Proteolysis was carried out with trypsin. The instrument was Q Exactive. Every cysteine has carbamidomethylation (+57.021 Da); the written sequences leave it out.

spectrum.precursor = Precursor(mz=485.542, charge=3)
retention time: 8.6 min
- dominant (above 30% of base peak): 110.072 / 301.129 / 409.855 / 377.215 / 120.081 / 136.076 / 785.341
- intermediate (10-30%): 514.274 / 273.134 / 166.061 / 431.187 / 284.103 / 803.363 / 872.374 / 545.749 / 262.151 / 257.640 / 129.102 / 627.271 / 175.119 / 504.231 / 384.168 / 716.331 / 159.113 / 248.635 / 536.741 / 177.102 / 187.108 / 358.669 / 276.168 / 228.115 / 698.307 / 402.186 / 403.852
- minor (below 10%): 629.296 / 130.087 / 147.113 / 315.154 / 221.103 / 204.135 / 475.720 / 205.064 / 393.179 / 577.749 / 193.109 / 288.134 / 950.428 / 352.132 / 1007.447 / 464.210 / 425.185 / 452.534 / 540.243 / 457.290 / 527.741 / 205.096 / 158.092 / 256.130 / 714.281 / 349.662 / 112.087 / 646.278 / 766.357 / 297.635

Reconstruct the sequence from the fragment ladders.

Precursor m/z 485.542, charge 3+, neutral mass 1453.604 Da.

y-ion ladder, read starting at the C-terminus, from H2O plus a proton (19.018):
y1 175.119: +156.101 = R
y2 276.168: +101.049 = T
y3 377.215: +101.047 = T
y4 514.274: +137.059 = H
y5 629.296: +115.022 = D
y6 716.331: +87.035 = S
y7 803.363: +87.032 = S
y8 950.428: +147.065 = F
y9 1007.447: +57.019 = G
Taking the last y ion from MH+ leaves 447.16 = unidentified residues

Sequence with mass gaps: (447.16 Da)GFSSDHTTR.

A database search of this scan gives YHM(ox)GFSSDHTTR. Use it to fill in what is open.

- YHM(ox): calculated 447.158, observed 447.16
Its calculated mass is 1453.604 Da, and the precursor gives 1453.604.

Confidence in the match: 99%
Assigned peaks:
mz,ion
110.072,Imm-H
112.087,Imm-R-NH3
120.081,Imm-F
136.076,Imm-Y
158.092,y1-NH3
175.119,y1
177.102,int(GF-CO)
205.064,int(M(ox)G)
205.096,int(GF)
248.635,y4-H2O++
257.640,y4++
273.134,a2
276.168,y2
301.129,b2
315.154,y5++
349.662,y6-H2O++
352.132,int(M(ox)GF)
358.669,y6++
377.215,y3
384.168,b3-CH4SO
393.179,y7-H2O++
402.186,y7++
431.187,y11+++
464.210,prec-CH4SO+++
475.720,y8++
504.231,y9++
514.274,y4
545.749,y10-CH4SO++
577.749,y10++
629.296,y5
646.278,y11++
716.331,y6
803.363,y7
950.428,y8
1007.447,y9
Likely interfering peptide: VSSASYDSR, 2+, precursor 486.22. Ions: b2 187.108, y2 262.151, y4 540.243, y5 627.271, y6 698.307, y7 785.341, y8 872.374